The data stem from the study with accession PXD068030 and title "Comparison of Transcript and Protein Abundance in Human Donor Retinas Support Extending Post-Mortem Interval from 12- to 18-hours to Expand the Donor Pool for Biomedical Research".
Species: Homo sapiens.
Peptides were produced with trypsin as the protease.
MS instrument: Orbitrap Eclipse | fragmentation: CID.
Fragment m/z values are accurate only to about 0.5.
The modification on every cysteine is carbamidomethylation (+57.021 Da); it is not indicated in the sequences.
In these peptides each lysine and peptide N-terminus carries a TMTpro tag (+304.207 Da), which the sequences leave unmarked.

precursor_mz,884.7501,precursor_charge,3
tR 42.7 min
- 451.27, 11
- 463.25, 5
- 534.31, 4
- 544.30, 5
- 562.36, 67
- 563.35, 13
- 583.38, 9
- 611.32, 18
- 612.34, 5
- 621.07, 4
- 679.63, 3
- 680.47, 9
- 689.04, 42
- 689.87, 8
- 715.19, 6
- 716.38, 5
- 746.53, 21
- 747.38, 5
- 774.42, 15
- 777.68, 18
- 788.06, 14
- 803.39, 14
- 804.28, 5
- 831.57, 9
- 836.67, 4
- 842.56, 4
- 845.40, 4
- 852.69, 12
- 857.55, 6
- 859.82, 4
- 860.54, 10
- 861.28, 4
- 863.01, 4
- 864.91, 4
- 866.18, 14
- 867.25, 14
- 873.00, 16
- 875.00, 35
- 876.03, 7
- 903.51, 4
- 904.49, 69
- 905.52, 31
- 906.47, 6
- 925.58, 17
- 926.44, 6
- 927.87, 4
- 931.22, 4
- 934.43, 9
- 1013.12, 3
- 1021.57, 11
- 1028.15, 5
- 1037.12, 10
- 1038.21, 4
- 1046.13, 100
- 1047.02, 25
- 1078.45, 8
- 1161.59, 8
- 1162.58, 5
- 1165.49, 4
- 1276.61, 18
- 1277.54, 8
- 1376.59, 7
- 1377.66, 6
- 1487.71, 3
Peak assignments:
- 451.27: y1
- 463.25: b2
- 534.31: a3
- 544.30: b3-H2O
- 562.36: b3
- 563.35: b3 isotope
- 583.38: y7²⁺
- 611.32: y2
- 612.34: y2 isotope
- 689.04: y9²⁺
- 746.53: y10²⁺
- 774.42: y3
- 788.06: b13²⁺
- 803.39: b6
- 804.28: b6 isotope
- 859.82: b15²⁺
- 875.00: y12²⁺
- 904.49: b7
- 905.52: b7 isotope
- 925.58: y13²⁺
- 934.43: y4
- 1021.57: b17²⁺ or y5
- 1037.12: y16-H2O²⁺
- 1046.13: y16²⁺
- 1078.45: y6
- 1161.59: b9
- 1162.58: b9 isotope
- 1165.49: y7
- 1276.61: b10
- 1277.54: b10 isotope
- 1376.59: y9
- 1377.66: y9 isotope
- 1487.71: b12
Likeliest peptide: GTVPGSTPCDPNSGSCYCK (99%)
Modifications: only the fixed ones | Calculated monoisotopic mass: 2651.2275 Da | Share of listed intensity explained: 72% | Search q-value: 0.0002 | Precursor neutral mass: 2651.228 Da | Order not fixed by the main ion series: G1-T2, P4-S6, P8-C9, P11-N12, G14-S15